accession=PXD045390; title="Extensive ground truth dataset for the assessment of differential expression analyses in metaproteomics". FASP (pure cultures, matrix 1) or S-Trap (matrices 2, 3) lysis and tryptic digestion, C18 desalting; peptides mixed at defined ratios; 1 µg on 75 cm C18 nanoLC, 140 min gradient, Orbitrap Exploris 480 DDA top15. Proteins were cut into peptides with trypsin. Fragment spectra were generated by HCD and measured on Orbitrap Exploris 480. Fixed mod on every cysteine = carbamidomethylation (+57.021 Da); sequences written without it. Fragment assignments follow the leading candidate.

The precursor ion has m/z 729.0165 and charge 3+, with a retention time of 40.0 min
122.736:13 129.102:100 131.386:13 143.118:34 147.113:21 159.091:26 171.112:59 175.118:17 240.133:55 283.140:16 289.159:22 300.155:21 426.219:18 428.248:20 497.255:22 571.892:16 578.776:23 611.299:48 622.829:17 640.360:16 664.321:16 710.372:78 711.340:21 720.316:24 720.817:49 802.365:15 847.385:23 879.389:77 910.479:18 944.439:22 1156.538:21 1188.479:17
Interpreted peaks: b7 at 710.372, y16++ at 879.389, b2 at 171.112, y5 at 611.299, a2 at 143.118, y4 at 497.255, y2 at 289.159, y8 at 944.439, b3 at 300.155, b4 at 428.248, y3 at 426.219, y1 at 175.118, int(PGQ) at 283.140, y14++ at 802.365
Leading candidate: VAEKPGQLSSDESM(+15.99)VNAHNR
Estimated confidence: 0.99
PTMs: oxidation on M14
Precursor mass error: +2.2 ppm
Source protein: Exopolysaccharide glucosyl ketal-pyruvate-transferase (pssM, Q9FCP2)
Protein's organism: Rhizobium leguminosarum
Stretches of unproven order: V1-A2, P5-G6, L8-E12, S13-V15